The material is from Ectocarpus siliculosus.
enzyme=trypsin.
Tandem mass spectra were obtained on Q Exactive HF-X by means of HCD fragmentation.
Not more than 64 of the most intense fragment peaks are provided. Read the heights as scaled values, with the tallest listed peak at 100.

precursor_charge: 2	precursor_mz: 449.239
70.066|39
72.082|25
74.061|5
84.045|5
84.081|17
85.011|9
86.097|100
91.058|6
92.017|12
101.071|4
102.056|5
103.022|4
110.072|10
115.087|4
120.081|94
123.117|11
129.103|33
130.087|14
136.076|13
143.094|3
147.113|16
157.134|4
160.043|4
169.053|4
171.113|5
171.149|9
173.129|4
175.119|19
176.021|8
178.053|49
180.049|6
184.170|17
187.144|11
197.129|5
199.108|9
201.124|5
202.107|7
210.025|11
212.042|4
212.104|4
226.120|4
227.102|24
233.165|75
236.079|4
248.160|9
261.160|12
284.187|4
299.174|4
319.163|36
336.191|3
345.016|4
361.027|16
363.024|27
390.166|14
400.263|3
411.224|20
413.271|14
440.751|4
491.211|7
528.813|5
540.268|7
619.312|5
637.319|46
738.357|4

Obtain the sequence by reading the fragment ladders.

Neutral mass 896.463 Da (precursor m/z 449.239, 2+).

y series, C-terminal end first, starting from the mass of water plus a proton (19.018):
y1 147.113: +128.095 = K
y2 248.160: +101.047 = T
y3 411.224: +163.064 = Y
y4 540.268: +129.044 = E
y5 637.319: +97.051 = P
Delta (MH+ - last y): 260.15 = tentatively F + L/I, order unknown

Partial sequence: [260.15]PEYTK.

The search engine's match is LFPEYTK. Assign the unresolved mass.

260.15 Da is LF, whose residues add up to 260.152.
The peptide's calculated mass is 896.464 Da.

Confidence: secure, 99%
Annotation:
- imm(L/I), 86.10
- imm(F), 120.08
- a(2), 233.17
- y(5), 637.32
- imm(P), 70.07
- y(5)(2+), 319.16
- y(1)-H2O, 129.10
- internal PE, 227.10
- y(3), 411.22
- imm(K-NH3), 84.08
- y(1), 147.11
- y(1)-NH3, 130.09
- internal PEY, 390.17
- imm(Y), 136.08
- b(2), 261.16
- y(2), 248.16
- internal PE-CO, 199.11
- internal PEYT, 491.21
- y(4), 540.27
- imm(E), 102.06
- imm(T), 74.06
- imm(E-H2O), 84.05
- y(5)-H2O, 619.31